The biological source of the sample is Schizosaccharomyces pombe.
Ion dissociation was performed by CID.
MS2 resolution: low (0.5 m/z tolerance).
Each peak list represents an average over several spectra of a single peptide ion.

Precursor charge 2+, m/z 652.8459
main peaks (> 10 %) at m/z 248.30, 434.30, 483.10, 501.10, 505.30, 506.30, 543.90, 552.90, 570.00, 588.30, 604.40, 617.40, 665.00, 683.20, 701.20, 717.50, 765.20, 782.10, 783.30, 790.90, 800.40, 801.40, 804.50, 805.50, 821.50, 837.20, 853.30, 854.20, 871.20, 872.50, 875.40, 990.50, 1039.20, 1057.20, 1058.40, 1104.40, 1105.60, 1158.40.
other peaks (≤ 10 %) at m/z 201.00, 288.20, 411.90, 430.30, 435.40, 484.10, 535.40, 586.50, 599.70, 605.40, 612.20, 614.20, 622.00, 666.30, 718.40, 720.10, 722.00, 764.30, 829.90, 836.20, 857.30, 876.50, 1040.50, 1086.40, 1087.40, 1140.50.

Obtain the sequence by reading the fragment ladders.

The precursor ion at m/z 652.8459 carries charge 2+, so its neutral mass is 1303.677 Da.

The y series is read from the C-terminus and starts from water plus a proton (19.018):
y2 248.30: +229.28 = possibly D + N, or K/Q + T
y3 434.30: +186.00 = W
y4 505.30: +71.00 = A
y5 604.40: +99.10 = V
y6 717.50: +113.10 = L/I
y7 804.50: +87.00 = S
y8 875.40: +70.90 = A
y9 990.50: +115.10 = D
y10 1104.40: +113.90 = N
Interval from the last y ion to the full peptide (MH+): 200.28 = possibly A + E, or C + P, or L/I + S, or T + V

b ions: N-terminus first, starting mass one proton (1.007):
b2 201.00: +199.99 = possibly A + E, or C + P, or L/I + S, or T + V
b4 430.30: +229.30 = possibly D + N, or K/Q + T
b5 501.10: +70.80 = A
b6 588.30: +87.20 = S
b7 701.20: +112.90 = L/I
b8 800.40: +99.20 = V
b9 871.20: +70.80 = A
b11 1158.40: +287.20 = possibly M + R, or T + W
End of the b ladder to MH+ - H2O: 128.27 = K/Q

b 1158.40 plus y 248.30 differs from the neutral mass plus two protons by 101.01 = T

What the steps support is [199.99 Da]NDASLVAWT(K/Q); they leave the rest open. L = Leu or Ile.

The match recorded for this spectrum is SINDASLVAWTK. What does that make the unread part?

199.99 = SI (calculated 200.116)
Calculated mass 1303.677 Da; observed 1303.677 Da.

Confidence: 99%
Peak assignments: [(248.30, "y2"), (434.30, "y3"), (505.30, "y4"), (604.40, "y5"), (717.50, "y6"), (804.50, "y7"), (875.40, "y8"), (990.50, "y9"), (1104.40, "y10"), (552.90, "y10²⁺"), (201.00, "b2"), (430.30, "b4"), (501.10, "b5"), (588.30, "b6"), (701.20, "b7"), (800.40, "b8"), (871.20, "b9"), (1158.40, "b11"), (1086.40, "y10-H2O"), (483.10, "b5-H2O"), (683.20, "b7-H2O"), (1040.50, "b10-NH3"), (1140.50, "b11-H2O"), (435.40, "y3 iso1"), (506.30, "y4 iso1"), (605.40, "y5 iso1"), (718.40, "y6 iso1"), (801.40, "b8 iso1"), (805.50, "y7 iso1"), (876.50, "y8 iso1"), (1105.60, "y10 iso1")]